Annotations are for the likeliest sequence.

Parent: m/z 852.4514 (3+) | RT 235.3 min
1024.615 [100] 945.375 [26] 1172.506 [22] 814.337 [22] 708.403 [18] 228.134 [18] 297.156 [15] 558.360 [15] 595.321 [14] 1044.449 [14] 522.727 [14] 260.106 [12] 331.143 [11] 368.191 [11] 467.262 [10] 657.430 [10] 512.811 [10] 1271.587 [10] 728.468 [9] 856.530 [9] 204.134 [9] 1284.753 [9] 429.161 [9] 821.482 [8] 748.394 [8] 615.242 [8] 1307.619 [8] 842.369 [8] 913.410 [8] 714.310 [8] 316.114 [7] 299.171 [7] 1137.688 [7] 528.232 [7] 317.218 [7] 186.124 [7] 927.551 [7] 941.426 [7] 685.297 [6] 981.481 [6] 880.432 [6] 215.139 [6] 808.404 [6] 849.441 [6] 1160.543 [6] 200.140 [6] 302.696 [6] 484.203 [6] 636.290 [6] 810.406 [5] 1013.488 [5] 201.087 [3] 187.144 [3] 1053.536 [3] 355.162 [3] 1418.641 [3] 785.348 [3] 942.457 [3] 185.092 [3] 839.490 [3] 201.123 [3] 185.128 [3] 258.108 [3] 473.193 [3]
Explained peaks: {"204.134": "y2 +GK", "317.218": "y3 +I", "558.360": "y6 +GAI", "657.430": "y7 +V", "728.468": "y8 +A", "856.530": "y9 +Q", "1024.615": "y11 +PA", "512.811": "y11++", "1137.688": "y12 +I", "260.106": "b2 +MQ", "331.143": "b3 +A", "685.297": "b6 +PEQ", "814.337": "b7 +E", "945.375": "b8 +M", "1044.449": "b9 +V", "1172.506": "b10 +Q", "1271.587": "b11 +V", "1418.641": "b12 +F", "186.124": "y2-H2O", "839.490": "y9-NH3", "185.128": "internal AI", "200.140": "internal VQ-CO", "228.134": "internal VQ", "258.108": "internal EQ", "297.156": "internal QAP", "299.171": "internal QAV", "355.162": "internal PEQ", "368.191": "internal PAQA", "467.262": "internal PAQAV", "484.203": "internal PEQE", "615.242": "internal PEQEM", "714.310": "internal PEQEMV"}
Proposed peptide: MQAPEQEMVQVFIPAQAVGAIIGK
Probability correct: 0.99
Modifications: none; Formula: C114H187N29O33S2; Calculated mass: 2554.3288 Da; Precursor mass error: +1.4 ppm; Bonds covered: 16 of 23; Species: Homo sapiens; Precursor neutral mass: 2554.332 Da; Order taken from the database: M1-Q2, P4-Q6, P14-A15, G19-I21, G23-K24

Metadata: Sample species: Homo sapiens. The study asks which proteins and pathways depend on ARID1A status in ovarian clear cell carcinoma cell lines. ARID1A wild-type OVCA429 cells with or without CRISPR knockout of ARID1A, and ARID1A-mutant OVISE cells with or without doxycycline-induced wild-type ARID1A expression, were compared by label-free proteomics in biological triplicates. The technique used to fragment the peptides was HCD.